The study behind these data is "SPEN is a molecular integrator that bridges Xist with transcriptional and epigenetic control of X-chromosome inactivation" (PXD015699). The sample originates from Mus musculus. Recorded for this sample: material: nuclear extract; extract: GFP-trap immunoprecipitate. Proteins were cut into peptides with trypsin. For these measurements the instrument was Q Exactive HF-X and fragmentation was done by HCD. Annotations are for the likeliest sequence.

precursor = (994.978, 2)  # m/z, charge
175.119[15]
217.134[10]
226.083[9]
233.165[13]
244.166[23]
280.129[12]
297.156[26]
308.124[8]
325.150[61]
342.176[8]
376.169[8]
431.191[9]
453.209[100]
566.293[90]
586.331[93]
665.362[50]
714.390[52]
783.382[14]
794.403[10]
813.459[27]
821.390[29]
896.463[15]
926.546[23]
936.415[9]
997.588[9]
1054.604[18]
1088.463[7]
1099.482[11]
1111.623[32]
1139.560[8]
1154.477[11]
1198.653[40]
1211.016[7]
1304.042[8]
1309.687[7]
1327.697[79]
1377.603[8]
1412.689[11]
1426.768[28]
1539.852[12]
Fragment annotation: 244.166: y2 +PK; 1139.560: y9; 1412.689: y12 +SSV
Assignment: ASMSSLSSVDEVYEFIPK
Confidence: 0.60
Other candidates: something unlisted 0.40
Neutral mass: 1987.941 Da